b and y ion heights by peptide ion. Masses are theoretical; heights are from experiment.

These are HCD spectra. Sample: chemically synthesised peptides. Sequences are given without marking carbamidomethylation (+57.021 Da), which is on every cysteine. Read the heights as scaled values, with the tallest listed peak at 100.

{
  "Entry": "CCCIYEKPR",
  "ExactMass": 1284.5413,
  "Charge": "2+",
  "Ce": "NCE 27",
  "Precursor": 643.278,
  "ms2": [[175.1190, 6, "y1"], [272.1717, 60, "y2"], [321.0686, 50, "b2"], [400.2667, 52, "y3"], [481.0992, 48, "b3"], [483.2473, 15, "y7 2+"], [529.3093, 31, "y4"], [563.2626, 30, "y8 2+"], [594.1833, 22, "b4"], [692.3726, 100, "y5"], [757.2466, 9, "b5"], [805.4567, 40, "y6"], [886.2892, 12, "b6"], [965.4873, 93, "y7"]]
}

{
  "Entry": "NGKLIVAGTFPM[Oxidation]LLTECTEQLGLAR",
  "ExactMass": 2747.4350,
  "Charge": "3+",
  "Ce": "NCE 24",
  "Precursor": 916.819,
  "ms2": [[175.1190, 14, "y1"], [246.1561, 21, "y2"], [359.2401, 7, "y3"], [416.2616, 43, "y4"], [524.2662, 7, "y9 2+"], [526.3348, 29, "b5"], [529.3456, 21, "y5"], [623.3367, 21, "b12 2+"], [625.4032, 29, "b6"], [657.4042, 21, "y6"], [679.8787, 21, "b13 2+"], [696.4403, 14, "b7"], [736.4207, 14, "b14 2+"], [752.3954, 7, "y13 2+"], [786.4468, 21, "y7"], [786.9445, 7, "b15 2+"], [854.5094, 14, "b9"], [874.4395, 100, "y15 2+"], [887.4945, 29, "y8"], [947.9737, 14, "y16 2+"], [1001.5778, 43, "b10"], [1047.5251, 50, "y9"], [1062.5269, 7, "y19 2+"], [1167.0977, 7, "b21 2+"], [1176.5677, 36, "y10"], [1252.1504, 14, "b23 2+"], [1277.6155, 79, "y11"], [1358.7501, 7, "b13"], [1390.6995, 29, "y12"]]
}

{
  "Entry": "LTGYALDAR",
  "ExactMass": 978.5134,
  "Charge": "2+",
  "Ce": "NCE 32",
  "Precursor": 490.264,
  "ms2": [[175.1190, 6, "y1"], [215.1390, 18, "b2"], [246.1561, 54, "y2"], [361.1830, 9, "y3"], [474.2671, 16, "y4"], [545.3042, 39, "y5"], [708.3675, 14, "y6"], [765.3890, 100, "y7"], [866.4366, 42, "y8"]]
}

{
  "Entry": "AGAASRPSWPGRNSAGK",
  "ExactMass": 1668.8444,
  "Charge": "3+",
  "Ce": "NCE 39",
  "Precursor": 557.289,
  "ms2": [[129.0659, 46, "b2"], [147.1128, 28, "y1"], [200.1030, 23, "b3"], [204.1343, 23, "y2"], [271.1401, 3, "b4"], [275.1714, 5, "y3"], [358.1721, 4, "b5"], [362.2034, 6, "y4"], [393.7145, 17, "y8 2+"], [476.2463, 4, "y5"], [514.2732, 13, "b6"], [578.7965, 9, "y11 2+"], [597.8100, 4, "b12 2+"], [632.3475, 4, "y6"], [654.8314, 7, "b13 2+"], [656.8471, 4, "y12 2+"], [689.3689, 16, "y7"], [698.3580, 33, "b8"], [700.3631, 18, "y13 2+"], [735.8817, 100, "y14 2+"], [762.3767, 21, "b16 2+"], [771.4002, 63, "y15 2+"], [786.4217, 74, "y8"], [799.9109, 93, "y16 2+"], [884.4373, 12, "b9"], [972.5010, 5, "y9"], [1059.5330, 5, "y10"], [1156.5858, 25, "y11"]]
}

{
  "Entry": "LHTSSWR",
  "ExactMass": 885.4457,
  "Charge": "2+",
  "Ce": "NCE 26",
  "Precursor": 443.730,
  "ms2": [[175.1190, 4, "y1"], [251.1503, 66, "b2"], [352.1979, 6, "b3"], [387.1881, 59, "y6 2+"], [448.2303, 2, "y3"], [535.2623, 20, "y4"], [636.3100, 100, "y5"], [773.3689, 4, "y6"]]
}

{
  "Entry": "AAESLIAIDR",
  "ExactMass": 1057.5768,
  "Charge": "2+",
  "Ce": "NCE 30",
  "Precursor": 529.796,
  "ms2": [[143.0815, 39, "b2"], [175.1190, 21, "y1"], [272.1241, 14, "b3"], [290.1459, 11, "y2"], [294.1792, 2, "y5 2+"], [359.1561, 9, "b4"], [403.2299, 21, "y3"], [472.2402, 8, "b5"], [474.2671, 88, "y4"], [585.3243, 4, "b6"], [587.3511, 100, "y5"], [656.3614, 2, "b7"], [700.4352, 32, "y6"], [769.4454, 2, "b8"], [787.4672, 67, "y7"], [916.5098, 29, "y8"], [987.5469, 2, "y9"]]
}

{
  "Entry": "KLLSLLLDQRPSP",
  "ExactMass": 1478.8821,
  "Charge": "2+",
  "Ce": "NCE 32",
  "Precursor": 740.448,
  "ms2": [[116.0706, 8, "y1"], [242.1863, 21, "b2"], [300.1554, 15, "y3"], [355.2704, 29, "b3"], [442.3024, 14, "b4"], [456.2565, 9, "y4"], [555.3865, 26, "b5"], [584.3151, 100, "y5"], [590.8743, 8, "b10 2+"], [619.8588, 2, "y11 2+"], [639.4006, 2, "b11 2+"], [668.4705, 22, "b6"], [682.9166, 9, "b12 2+"], [699.3420, 43, "y6"], [781.5546, 10, "b7"], [812.4261, 71, "y7"], [896.5815, 22, "b8"], [925.5101, 67, "y8"], [1038.5942, 28, "y9"], [1125.6262, 63, "y10"], [1180.7412, 7, "b10"], [1238.7103, 58, "y11"], [1351.7944, 17, "y12"]]
}

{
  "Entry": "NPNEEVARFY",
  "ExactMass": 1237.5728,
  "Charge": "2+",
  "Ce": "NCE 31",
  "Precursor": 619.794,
  "ms2": [[182.0812, 8, "y1"], [212.1030, 37, "b2"], [326.1459, 6, "b3"], [329.1496, 13, "y2"], [455.1885, 8, "b4"], [455.7225, 3, "b8 2+"], [485.2507, 29, "y3"], [529.2567, 3, "b9 2+"], [556.2878, 81, "y4"], [562.7722, 52, "y9 2+"], [584.2311, 3, "b5"], [655.3562, 62, "y5"], [784.3988, 72, "y6"], [910.4377, 5, "b8"], [913.4414, 100, "y7"], [1027.4844, 68, "y8"], [1124.5371, 6, "y9"]]
}

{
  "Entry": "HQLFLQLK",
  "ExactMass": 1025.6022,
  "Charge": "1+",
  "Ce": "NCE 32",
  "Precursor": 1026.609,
  "ms2": [[266.1248, 32, "b2"], [379.2088, 19, "b3"], [388.2554, 7, "y3"], [501.3395, 18, "y4"], [526.2772, 43, "b4"], [639.3613, 69, "b5"], [648.4079, 33, "y5"], [761.4920, 63, "y6"], [767.4199, 99, "b6"], [880.5040, 100, "b7"], [889.5505, 25, "y7"]]
}

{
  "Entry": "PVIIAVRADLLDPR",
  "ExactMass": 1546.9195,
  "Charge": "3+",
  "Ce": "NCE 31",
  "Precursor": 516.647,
  "ms2": [[175.1190, 6, "y1"], [197.1284, 33, "b2"], [272.1717, 100, "y2"], [310.2125, 12, "b3"], [423.2966, 1, "b4"], [468.2873, 1, "b9 2+"], [527.8038, 2, "y9 2+"], [563.3224, 9, "y10 2+"], [613.3668, 3, "y5"], [619.8644, 21, "y11 2+"], [638.8848, 3, "b12 2+"], [676.4064, 55, "y12 2+"], [725.9407, 16, "y13 2+"]]
}

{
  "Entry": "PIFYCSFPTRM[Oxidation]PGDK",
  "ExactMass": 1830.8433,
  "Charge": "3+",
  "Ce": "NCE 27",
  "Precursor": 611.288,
  "ms2": [[147.1128, 3, "y1"], [211.1441, 22, "b2"], [358.2125, 6, "b3"], [416.2140, 3, "y4"], [459.2291, 2, "y8 2+"], [521.2758, 1, "b4"], [576.2793, 1, "y10 2+"], [656.2947, 11, "y11 2+"], [737.8263, 21, "y12 2+"], [768.3385, 2, "b6"], [811.3605, 100, "y13 2+"], [843.3762, 2, "b14 2+"], [867.9025, 22, "y14 2+"], [917.4509, 8, "y8"], [1151.5514, 2, "y10"]]
}